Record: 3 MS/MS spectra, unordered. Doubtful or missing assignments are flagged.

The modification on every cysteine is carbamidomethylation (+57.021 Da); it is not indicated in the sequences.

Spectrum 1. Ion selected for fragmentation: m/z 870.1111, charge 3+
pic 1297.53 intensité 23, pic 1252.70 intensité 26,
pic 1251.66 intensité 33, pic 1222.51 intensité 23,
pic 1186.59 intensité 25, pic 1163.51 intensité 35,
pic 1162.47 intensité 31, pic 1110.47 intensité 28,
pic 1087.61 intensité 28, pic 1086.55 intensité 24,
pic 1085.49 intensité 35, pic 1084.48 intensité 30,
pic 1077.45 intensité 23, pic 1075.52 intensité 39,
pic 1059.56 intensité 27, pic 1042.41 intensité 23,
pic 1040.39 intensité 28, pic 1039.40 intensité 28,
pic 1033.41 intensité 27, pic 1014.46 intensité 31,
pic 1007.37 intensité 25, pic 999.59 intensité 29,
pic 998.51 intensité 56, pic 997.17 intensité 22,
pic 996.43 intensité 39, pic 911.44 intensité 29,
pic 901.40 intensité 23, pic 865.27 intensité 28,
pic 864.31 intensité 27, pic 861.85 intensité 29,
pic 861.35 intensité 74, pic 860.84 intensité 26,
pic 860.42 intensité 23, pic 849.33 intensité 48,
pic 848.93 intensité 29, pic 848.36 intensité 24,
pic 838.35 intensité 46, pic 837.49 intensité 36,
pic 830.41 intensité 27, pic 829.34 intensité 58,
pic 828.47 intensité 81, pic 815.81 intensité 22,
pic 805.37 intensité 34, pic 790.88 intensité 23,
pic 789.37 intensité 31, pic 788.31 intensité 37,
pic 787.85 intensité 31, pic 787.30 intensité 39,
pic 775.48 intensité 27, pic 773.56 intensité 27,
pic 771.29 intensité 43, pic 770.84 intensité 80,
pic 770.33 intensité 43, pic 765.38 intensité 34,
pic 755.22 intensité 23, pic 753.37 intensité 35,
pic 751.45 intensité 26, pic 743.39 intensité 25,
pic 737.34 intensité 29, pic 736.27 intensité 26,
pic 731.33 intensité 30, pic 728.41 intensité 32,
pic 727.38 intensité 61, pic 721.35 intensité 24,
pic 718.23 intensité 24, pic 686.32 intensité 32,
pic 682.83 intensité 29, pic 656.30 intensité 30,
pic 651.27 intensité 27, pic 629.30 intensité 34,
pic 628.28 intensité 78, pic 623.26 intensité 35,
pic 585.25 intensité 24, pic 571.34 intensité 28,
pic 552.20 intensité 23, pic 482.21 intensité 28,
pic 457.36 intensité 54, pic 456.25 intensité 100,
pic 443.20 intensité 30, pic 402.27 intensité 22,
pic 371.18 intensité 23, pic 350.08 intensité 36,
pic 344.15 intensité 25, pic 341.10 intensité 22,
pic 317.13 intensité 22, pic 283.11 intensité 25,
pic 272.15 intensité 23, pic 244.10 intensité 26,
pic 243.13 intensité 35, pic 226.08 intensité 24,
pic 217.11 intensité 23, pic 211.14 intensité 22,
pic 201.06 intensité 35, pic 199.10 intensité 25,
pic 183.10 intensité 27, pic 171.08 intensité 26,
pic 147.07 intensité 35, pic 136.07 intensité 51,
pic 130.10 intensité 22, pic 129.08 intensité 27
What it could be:
* LEGDTASIQVYEDTSGLTVGDPLVK at M+1: 0.99
Ion assignments: y(1)+ (147.07), y(4)+ (456.25), y(5)+ (571.34), y(6)+ (628.28), y(7)+ (727.38), y(8)+ (828.47), y(10)+ (998.51), y(11)+ (1085.49), y(12)+ (1186.59), y(13)++ (651.27), y(17)++ (911.44), b(2)+ (243.13), b(8)+ (787.30), b(10)+ (1014.46), b(15)++ (805.37), y(1)-H2O+ (129.08), b(7)-H2O+ (656.30), b(10)-H2O+ (996.43), a(3)+ (272.15), imm Y (136.07), y(6)+ 13C (629.30), y(7)+ 13C (728.41), y(10)+ 13C (999.59), y(11)+ 13C (1086.55)

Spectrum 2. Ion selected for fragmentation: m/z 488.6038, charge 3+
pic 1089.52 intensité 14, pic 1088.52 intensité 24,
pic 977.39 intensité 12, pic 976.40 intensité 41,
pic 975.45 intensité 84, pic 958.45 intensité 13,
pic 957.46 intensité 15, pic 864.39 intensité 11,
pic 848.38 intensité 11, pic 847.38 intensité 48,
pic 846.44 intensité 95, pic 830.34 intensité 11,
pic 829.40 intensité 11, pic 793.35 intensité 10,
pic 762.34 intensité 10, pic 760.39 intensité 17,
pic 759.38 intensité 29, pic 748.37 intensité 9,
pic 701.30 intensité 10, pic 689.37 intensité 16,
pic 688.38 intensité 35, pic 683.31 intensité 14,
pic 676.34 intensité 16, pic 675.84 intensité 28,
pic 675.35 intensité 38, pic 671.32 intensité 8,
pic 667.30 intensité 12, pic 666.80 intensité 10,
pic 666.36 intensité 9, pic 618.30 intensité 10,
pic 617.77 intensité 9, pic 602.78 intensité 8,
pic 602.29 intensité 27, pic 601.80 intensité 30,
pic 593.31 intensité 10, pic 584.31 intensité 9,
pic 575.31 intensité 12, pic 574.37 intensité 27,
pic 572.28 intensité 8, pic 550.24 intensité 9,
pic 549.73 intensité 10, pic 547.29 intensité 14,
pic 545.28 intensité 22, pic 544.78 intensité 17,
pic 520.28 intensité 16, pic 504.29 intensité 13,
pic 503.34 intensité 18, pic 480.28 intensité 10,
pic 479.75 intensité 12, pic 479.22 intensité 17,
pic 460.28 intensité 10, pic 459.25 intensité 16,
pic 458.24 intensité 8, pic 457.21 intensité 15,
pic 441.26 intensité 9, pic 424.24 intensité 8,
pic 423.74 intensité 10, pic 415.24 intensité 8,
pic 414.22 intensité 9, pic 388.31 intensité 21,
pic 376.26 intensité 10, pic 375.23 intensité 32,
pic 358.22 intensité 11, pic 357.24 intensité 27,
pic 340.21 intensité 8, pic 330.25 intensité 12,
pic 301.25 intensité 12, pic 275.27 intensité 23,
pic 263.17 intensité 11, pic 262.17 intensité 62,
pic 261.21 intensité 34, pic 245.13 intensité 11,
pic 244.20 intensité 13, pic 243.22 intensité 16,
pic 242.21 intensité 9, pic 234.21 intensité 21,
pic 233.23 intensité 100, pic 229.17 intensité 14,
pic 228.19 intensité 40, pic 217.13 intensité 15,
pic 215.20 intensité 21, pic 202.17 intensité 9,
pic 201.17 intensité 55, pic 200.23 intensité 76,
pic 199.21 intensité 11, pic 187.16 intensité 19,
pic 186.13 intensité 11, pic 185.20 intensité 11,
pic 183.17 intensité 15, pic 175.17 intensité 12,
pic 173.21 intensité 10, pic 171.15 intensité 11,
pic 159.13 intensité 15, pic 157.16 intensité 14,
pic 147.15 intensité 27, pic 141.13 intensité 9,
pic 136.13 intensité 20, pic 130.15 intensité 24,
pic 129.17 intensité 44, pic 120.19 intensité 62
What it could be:
* NSGDLDLFGGKVLK at M+1: 0.98
Ion assignments: y(1)+ (147.15), y(7)+ (748.37), y(7)++ (375.23), y(10)++ (545.28), y(13)++ (675.35), y(1)-H2O+ (129.17), y(2)-H2O+ or b(3)-NH3+ (242.21), b(6)-H2O+ or y(6)-NH3+ (584.31), b(6)+ or b(12)++ (602.29), imm F (120.19)

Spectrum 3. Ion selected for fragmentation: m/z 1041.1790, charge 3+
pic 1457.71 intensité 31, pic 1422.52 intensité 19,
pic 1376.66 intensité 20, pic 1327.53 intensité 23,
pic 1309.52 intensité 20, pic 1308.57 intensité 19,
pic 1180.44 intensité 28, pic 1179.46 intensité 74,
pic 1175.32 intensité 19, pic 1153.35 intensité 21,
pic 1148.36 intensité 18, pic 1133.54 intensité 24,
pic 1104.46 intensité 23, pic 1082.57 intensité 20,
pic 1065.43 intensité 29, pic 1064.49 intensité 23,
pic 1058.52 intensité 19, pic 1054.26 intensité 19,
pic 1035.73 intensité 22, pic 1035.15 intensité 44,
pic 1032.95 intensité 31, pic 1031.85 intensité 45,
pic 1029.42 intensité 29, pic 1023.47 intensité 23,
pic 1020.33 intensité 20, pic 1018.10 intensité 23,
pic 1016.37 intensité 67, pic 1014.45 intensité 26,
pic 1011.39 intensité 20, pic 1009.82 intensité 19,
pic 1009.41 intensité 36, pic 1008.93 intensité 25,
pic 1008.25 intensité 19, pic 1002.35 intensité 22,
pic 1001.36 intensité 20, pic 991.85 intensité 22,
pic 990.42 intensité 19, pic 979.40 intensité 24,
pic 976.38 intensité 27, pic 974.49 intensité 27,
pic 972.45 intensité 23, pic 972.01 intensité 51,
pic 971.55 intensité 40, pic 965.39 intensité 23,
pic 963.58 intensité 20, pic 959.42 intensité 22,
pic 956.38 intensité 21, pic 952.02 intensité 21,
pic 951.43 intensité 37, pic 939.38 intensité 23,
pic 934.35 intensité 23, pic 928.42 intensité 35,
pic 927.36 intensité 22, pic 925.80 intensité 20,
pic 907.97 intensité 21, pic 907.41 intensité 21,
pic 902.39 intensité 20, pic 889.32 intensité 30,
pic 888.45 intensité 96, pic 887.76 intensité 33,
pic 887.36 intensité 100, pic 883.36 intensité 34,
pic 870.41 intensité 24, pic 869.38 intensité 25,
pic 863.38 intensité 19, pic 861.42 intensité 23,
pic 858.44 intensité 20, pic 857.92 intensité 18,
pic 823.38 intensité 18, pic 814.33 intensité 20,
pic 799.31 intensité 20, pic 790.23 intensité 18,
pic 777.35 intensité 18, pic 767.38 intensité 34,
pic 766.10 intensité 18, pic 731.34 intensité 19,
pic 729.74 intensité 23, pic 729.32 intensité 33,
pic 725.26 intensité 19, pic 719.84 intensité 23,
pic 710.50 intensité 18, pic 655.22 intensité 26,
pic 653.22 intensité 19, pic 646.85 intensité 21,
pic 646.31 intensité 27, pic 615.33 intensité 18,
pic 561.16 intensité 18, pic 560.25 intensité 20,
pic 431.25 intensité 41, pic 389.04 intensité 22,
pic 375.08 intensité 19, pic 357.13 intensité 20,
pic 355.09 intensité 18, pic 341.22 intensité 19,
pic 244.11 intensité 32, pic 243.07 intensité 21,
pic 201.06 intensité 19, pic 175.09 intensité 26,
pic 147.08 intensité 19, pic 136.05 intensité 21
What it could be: unidentified

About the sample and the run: The digesting enzyme was trypsin. The data come from Orbitrap Fusion. MS2 resolution: low (0.5 m/z tolerance).